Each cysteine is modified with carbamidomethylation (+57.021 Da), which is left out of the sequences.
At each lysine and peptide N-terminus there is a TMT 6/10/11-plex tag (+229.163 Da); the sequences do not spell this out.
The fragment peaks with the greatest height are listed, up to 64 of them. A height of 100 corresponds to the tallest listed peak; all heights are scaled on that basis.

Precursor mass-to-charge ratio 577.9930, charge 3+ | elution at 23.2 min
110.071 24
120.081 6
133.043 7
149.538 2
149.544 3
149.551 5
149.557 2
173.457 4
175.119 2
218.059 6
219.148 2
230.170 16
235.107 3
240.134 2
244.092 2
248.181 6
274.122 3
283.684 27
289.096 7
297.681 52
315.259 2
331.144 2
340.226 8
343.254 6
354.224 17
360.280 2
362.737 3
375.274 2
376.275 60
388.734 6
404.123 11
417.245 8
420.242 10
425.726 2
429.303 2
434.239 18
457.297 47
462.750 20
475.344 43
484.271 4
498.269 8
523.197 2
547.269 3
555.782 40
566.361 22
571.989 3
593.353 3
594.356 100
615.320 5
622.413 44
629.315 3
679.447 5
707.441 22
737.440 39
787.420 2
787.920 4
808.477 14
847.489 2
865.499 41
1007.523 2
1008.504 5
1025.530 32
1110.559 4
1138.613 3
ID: LNHLCGADFVK (99%)
PTMs: only the fixed ones
Explained intensity: 86%
Bond coverage: 10 of 10
From protein: Phosphoacetylglucosamine mutase (PGM3, O95394)
Organism: Homo sapiens
Assignments: 376.28 y1+, 475.34 y2+, 622.41 y3+, 737.44 y4+, 808.48 y5+, 865.50 y6+, 1025.53 y7+, 1138.61 y8+, 343.25 b1+, 457.30 b2+, 594.36 b3+, 297.68 b3++, 707.44 b4+, 354.22 b4++, 434.24 b5++, 462.75 b6++, 498.27 b7++, 1110.56 b8+, 555.78 b8++, 629.32 b9++, 847.49 y6-H2O+, 1007.52 y7-H2O+, 1008.50 y7-NH3+, 425.73 b5-NH3++, 547.27 b8-NH3++, 315.26 a1+, 429.30 a2+, 566.36 a3+, 679.45 a4+, 571.99 precursor-H2O+++, 218.06 internal-CG, 244.09 internal-GAD, 274.12 internal-LC, 289.10 internal-CGA, 331.14 internal-LCG, 404.12 internal-CGAD, 110.07 imm H, 120.08 imm F, 133.04 imm C(cam), 230.17 whole tag

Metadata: Sample species: Homo sapiens. The sample: material: sperm from semen; clinical group: normal. Digest: trypsin. The instrument was Orbitrap Fusion, and the fragmentation method was HCD.